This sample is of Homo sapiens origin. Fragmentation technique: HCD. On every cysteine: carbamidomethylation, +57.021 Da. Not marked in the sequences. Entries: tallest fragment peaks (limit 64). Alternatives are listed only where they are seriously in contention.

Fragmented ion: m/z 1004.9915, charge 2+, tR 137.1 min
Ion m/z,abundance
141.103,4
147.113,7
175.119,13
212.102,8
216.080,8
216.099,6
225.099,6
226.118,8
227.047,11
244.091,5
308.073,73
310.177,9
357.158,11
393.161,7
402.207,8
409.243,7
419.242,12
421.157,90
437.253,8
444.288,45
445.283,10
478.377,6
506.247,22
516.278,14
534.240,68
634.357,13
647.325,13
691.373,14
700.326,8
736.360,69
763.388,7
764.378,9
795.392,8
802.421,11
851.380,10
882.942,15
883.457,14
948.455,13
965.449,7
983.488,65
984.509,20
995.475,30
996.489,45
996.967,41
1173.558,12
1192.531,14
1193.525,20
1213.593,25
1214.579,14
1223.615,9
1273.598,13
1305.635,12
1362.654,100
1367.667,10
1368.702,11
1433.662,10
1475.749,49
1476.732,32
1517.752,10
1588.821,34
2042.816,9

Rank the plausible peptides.
CM(+15.99)ILIGIDEEQGPQVYK
Probability correct: 99%
Other contenders: n/a

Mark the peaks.
y(1) 147.113, int. PQ 226.118, b(2) 308.073, y(2) 310.177, b(3)-CH4SO 357.158, a(3) 393.161, y(3) 409.243, b(3) 421.157, a(4) 506.247, b(4) 534.240, y(5) 634.357, b(5) 647.325, y(6) 691.373, y(11) 1305.635, y(12) 1362.654, y(13) 1475.749, y(14) 1588.821

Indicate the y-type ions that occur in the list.
y1, y2, y3, y5, y6, y11, y12, y13 and y14.